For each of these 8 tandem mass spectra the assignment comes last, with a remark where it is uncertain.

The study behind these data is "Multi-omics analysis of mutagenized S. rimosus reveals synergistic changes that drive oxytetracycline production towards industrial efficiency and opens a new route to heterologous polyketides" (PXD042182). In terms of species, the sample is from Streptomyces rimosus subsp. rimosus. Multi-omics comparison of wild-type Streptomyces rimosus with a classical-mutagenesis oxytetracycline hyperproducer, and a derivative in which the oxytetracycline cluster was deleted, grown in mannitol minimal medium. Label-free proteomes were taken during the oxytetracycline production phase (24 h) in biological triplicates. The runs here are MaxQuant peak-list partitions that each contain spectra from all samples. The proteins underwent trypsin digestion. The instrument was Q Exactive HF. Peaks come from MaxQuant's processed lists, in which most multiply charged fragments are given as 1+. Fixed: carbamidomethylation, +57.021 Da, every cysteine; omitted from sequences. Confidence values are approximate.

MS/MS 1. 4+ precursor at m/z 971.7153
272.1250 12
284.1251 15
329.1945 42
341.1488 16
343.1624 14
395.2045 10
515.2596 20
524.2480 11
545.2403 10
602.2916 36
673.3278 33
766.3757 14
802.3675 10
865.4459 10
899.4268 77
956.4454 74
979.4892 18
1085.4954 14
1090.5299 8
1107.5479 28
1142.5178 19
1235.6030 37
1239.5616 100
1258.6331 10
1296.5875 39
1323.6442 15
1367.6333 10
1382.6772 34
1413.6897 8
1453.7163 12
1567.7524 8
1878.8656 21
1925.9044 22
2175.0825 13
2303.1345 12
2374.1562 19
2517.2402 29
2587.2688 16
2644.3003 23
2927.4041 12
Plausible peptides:
1. AAAEADTVETVLSAHDRPVPDALADAGPGEGPEASGEPGR at M+1 (fairly high)
Theoretical neutral mass: 3881.8304 Da
From protein: Probable DNA ligase (lig, A0ABY3ZCL1)
Measured neutral mass: 3882.832 Da (M+1 peak)
Fragment assignments:
int. AAE: 272.1250
int. PDA: 284.1251
y3: 329.1945
int. DAGP: 341.1488
b4: 343.1624
y5: 515.2596
y6: 602.2916
y7: 673.3278
y8: 802.3675
y9: 899.4268
y10: 956.4454
y11: 1085.4954
y12: 1142.5178
y13: 1239.5616
b13: 1258.6331
y14: 1296.5875
y15: 1367.6333
y30-H2O²⁺: 1453.7163
b26: 2587.2688
b27: 2644.3003
b30: 2927.4041

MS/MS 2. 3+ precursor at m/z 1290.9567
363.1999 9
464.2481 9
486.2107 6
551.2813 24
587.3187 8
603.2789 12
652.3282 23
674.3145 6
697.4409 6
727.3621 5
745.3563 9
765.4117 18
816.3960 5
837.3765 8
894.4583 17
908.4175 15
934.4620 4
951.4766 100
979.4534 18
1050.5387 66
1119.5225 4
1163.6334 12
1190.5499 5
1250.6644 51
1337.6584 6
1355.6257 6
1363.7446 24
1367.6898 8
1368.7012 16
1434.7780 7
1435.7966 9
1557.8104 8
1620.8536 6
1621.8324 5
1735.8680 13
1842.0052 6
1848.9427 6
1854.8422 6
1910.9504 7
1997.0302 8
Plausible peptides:
1. AYGPDVYAAAASAFDTDSVFLDGEALSLVGELTSTSTR at M+3 (high)
Theoretical neutral mass: 3866.8374 Da
From protein: Putative restriction endonuclease domain-containing protein (SRIMR7_27630, A0ABY3Z809)
Measured neutral mass: 3869.848 Da (M+3 peak)
Fragment assignments:
y3: 363.1999
y4: 464.2481
y5: 551.2813
b6: 603.2789
y6: 652.3282
y7: 765.4117
b8: 837.3765
y8: 894.4583
b9: 908.4175
y9-NH3: 934.4620
y9: 951.4766
b10: 979.4534
y10: 1050.5387
b12-H2O: 1119.5225
y11: 1163.6334
b13-H2O: 1190.5499
y12: 1250.6644
b14: 1355.6257
y13: 1363.7446
y14: 1434.7780
y14 iso1: 1435.7966
y16: 1620.8536
y16 iso1: 1621.8324
y17: 1735.8680
y18: 1848.9427
b19-H2O: 1854.8422

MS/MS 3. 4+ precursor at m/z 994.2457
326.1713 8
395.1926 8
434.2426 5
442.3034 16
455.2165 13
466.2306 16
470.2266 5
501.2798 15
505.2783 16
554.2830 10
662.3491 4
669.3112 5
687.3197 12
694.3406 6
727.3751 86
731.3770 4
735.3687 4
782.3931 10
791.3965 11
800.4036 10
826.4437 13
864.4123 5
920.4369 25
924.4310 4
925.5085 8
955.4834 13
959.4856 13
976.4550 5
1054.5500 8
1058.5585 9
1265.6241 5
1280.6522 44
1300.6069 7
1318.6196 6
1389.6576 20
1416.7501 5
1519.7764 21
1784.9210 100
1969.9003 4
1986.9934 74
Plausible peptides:
1. TIEEVDLPPAEAPVEEPATEAPPAPAAPEVEVPEPTAGR at M+1 (fairly high)
Theoretical neutral mass: 3971.9528 Da
From protein: Signal recognition particle receptor FtsY (ftsY, A0ABY3YXN3)
Measured neutral mass: 3972.954 Da (M+1 peak)
Fragment assignments:
b3-H2O: 326.1713
int. PPAE: 395.1926
int. PPAPA: 434.2426
b4-H2O: 455.2165
int. PPAEA: 466.2306
int. PATEA: 470.2266
y5: 501.2798
int. PPAPAA: 505.2783
b5-H2O: 554.2830
b6-H2O: 669.3112
b6: 687.3197
y7: 727.3751
b7-H2O: 782.3931
b7: 800.4036
y8: 826.4437
y9: 955.4834
y10: 1054.5500
b12: 1265.6241
y12: 1280.6522
y15: 1519.7764
y18: 1784.9210
precursor²⁺: 1986.9934

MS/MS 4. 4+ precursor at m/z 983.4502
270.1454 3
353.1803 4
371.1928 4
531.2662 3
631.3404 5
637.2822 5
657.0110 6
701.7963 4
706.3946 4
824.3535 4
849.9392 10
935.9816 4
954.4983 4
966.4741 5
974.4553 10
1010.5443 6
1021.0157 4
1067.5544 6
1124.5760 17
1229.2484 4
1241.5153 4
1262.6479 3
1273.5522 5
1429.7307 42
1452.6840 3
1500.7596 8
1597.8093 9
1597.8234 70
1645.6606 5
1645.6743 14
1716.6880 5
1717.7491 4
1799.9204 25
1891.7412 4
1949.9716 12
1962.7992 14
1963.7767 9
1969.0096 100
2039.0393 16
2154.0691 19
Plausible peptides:
1. MDPNTNRGPEEYDEQDAPATTPAPAHGGPGPGAASGGLAR at M+1 (fairly high)
Theoretical neutral mass: 3928.7671 Da
From protein: Hemoglobin and hemoglobin-haptoglobin-binding protein A (hgpA, A0ABY3Z092)
Measured neutral mass: 3929.772 Da (M+1 peak)
Fragment assignments:
int. PAT: 270.1454
int. PATT: 371.1928
int. PAPAHG: 531.2662
y20²⁺: 849.9392
y22²⁺: 935.9816
y12: 1010.5443
y13: 1067.5544
y14: 1124.5760
b11: 1241.5153
y17: 1429.7307
y18: 1500.7596
y19: 1597.8234
y21: 1799.9204
b16: 1891.7412
y23-H2O: 1949.9716
b17: 1962.7992
b17 iso1: 1963.7767
y24: 2039.0393
y25: 2154.0691

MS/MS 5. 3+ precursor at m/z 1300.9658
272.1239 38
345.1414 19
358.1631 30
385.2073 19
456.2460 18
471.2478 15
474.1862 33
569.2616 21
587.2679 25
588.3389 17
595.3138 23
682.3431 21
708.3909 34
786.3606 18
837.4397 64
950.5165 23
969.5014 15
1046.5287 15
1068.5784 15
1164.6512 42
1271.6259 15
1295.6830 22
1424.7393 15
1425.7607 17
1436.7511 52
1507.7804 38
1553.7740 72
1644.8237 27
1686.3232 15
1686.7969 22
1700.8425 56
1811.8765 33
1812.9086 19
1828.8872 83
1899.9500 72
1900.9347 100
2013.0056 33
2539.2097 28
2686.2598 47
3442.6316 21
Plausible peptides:
1. ALAEAAGSDAELLFSFEDSETVHAPAEAVYAFLAEAGK at M+3 (fairly high)
Theoretical neutral mass: 3896.8632 Da
From protein: Polyketide cyclase (SRIMR7_02440, A0ABY3YTB5)
Measured neutral mass: 3899.876 Da (M+3 peak)
Fragment assignments:
int. AEA: 272.1239
b4: 385.2073
b5: 456.2460
y6: 588.3389
b9: 786.3606
y9: 969.5014
y10: 1068.5784
y14: 1436.7511
y15: 1507.7804
y16: 1644.8237
y32²⁺: 1686.3232
y24: 2539.2097
y25: 2686.2598
y33: 3442.6316

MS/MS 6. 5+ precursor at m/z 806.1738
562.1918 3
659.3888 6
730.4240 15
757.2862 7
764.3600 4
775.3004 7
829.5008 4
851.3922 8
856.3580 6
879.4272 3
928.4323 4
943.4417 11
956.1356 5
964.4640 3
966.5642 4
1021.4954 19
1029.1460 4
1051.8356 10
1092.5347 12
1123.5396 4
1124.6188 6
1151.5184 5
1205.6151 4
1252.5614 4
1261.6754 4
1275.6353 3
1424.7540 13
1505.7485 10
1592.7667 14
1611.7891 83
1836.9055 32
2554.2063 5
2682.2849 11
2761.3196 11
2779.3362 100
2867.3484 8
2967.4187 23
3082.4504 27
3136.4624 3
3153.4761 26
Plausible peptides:
1. QSAN(+0.98)CVGGVADTSPGAWRPYDPAEDYHGTHVAGTIAAAR (medium)
2. Q(+0.98)SANCVGGVADTSPGAWRPYDPAEDYHGTHVAGTIAAAR (very low)
From protein: Thermophilic serine proteinase (SRIMR7_31970, A0ABY3Z8Z8)
Measured neutral mass: 4025.833 Da
Fragment assignments (top candidate):
b5: 562.1918
y7: 659.3888
y8: 730.4240
b8-H2O: 757.2862
b8: 775.3004
y9: 829.5008
b9-H2O: 856.3580
y27³⁺: 956.1356
y10: 966.5642
y30³⁺: 1051.8356
y12: 1124.6188
y13: 1261.6754
y14: 1424.7540
y18: 1836.9055
y23: 2554.2063
y25: 2682.2849
y26-H2O: 2761.3196
y26: 2779.3362
y28: 2967.4187
y29: 3082.4504
y30-NH3: 3136.4624
y30: 3153.4761

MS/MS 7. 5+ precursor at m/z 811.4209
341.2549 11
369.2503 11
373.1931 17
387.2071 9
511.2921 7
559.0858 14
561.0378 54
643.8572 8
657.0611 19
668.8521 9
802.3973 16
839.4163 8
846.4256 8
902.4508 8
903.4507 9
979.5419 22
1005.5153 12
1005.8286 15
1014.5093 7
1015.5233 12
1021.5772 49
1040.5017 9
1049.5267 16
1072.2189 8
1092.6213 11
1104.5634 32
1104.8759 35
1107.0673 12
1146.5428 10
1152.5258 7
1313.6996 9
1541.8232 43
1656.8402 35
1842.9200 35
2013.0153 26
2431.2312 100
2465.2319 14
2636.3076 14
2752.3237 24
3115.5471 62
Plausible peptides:
1. LAALMQLPVTYVWTHDSIGLGEDGPTHQPVEHLSALR at M+1 (fairly high)
Theoretical neutral mass: 4051.0626 Da
From protein: Transketolase (tkt, A0ABY3Z9W4)
Measured neutral mass: 4052.068 Da (M+1 peak)
Fragment assignments:
a4: 341.2549
b4: 369.2503
int. LMQ: 373.1931
int. VWT: 387.2071
y9²⁺: 511.2921
y11²⁺: 643.8572
y27³⁺: 1005.5153
y9: 1021.5772
b19-NH3²⁺: 1040.5017
y29³⁺: 1072.2189
y30³⁺: 1104.5634
y21²⁺: 1107.0673
y36³⁺: 1313.6996
y14: 1541.8232
y15: 1656.8402
y17: 1842.9200
y19: 2013.0153
y23: 2465.2319
y25: 2752.3237
y28: 3115.5471

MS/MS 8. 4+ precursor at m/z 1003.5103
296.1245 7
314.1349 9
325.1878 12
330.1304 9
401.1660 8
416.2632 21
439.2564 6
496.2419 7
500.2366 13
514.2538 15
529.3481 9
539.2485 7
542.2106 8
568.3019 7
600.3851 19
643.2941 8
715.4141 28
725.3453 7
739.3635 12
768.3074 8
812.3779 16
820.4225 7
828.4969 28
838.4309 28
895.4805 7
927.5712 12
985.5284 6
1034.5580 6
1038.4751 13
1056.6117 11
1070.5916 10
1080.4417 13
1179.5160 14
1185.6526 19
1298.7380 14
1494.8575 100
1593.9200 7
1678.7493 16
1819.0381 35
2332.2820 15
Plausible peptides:
1. VAEEAPAGSPEPDAEEVPDTLSPQVPVIEEVLDAIGIAR at M+1 (fairly high)
Theoretical neutral mass: 4009.0056 Da
From protein: 5'-3' exonuclease (ypcP, A0ABY3ZAI6)
Measured neutral mass: 4010.012 Da (M+1 peak)
Fragment assignments:
int. SPE-H2O: 296.1245
int. SPE: 314.1349
int. PQV: 325.1878
int. AEE: 330.1304
int. AEEA: 401.1660
y4: 416.2632
int. PVIE: 439.2564
b5: 500.2366
int. PDTLS: 514.2538
y5: 529.3481
int. PAGSPE: 539.2485
int. PDAEE: 542.2106
int. PVIEE: 568.3019
y6: 600.3851
y7: 715.4141
b8: 725.3453
b9: 812.3779
y8: 828.4969
y9: 927.5712
b11: 1038.4751
y10: 1056.6117
y11: 1185.6526
y12: 1298.7380
y14: 1494.8575
y15: 1593.9200
b17: 1678.7493
y17: 1819.0381
y22: 2332.2820